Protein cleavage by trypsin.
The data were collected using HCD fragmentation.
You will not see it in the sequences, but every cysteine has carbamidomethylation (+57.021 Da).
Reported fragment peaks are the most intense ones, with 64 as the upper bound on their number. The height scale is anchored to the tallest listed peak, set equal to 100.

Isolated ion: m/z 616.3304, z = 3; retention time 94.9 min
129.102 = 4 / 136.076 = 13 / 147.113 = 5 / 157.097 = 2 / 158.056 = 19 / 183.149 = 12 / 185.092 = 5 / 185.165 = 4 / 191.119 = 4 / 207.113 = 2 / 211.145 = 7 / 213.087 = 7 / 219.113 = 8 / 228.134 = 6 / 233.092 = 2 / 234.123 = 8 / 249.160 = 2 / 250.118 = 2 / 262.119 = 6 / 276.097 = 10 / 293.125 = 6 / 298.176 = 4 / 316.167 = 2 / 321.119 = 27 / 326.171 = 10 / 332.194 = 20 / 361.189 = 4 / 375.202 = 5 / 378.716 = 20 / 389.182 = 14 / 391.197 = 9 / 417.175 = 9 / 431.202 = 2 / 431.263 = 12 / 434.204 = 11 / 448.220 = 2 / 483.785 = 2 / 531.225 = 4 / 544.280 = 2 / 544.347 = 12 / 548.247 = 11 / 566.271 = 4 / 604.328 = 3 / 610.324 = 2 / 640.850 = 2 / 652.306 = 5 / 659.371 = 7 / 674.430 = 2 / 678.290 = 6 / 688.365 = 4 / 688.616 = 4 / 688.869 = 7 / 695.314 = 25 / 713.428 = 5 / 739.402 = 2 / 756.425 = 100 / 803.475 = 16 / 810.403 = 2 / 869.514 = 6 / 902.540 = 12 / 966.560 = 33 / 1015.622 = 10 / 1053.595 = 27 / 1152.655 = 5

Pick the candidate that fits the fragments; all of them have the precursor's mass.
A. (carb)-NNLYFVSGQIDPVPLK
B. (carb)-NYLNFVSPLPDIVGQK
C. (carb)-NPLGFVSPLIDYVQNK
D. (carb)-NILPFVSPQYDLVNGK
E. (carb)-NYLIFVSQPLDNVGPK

(B)
Series b and y, matched ions: 8 for A, 17 for B, 3 for C, 3 for D and 4 for E.

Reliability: 99%
Matched peaks:
mz,ion
756.43,y7
966.56,y9
321.12,b2
1053.60,y10
695.31,b5
332.19,y3
378.72,y7++
158.06,b1
136.08,Imm-Y
544.35,y5
431.26,y4
183.15,internal-PL-CO
548.25,b4
434.20,b3
326.17,internal-LPD
391.20,internal-YLN
417.18,b3-NH3
234.12,internal-NF-CO
213.09,internal-PD
211.15,internal-PL
659.37,y6
293.13,a2
678.29,b5-NH3
262.12,internal-NF
869.51,y8
228.13,internal-LN
147.11,y1
1152.66,y11
185.09,internal-SP
375.20,internal-LNF
531.23,b4-NH3
298.18,internal-SPL
361.19,internal-NFV
129.10,y1-H2O
448.22,internal-NFVS
739.40,y7-NH3
610.32,precursor-H2O+++
157.10,internal-VG
483.79,y9++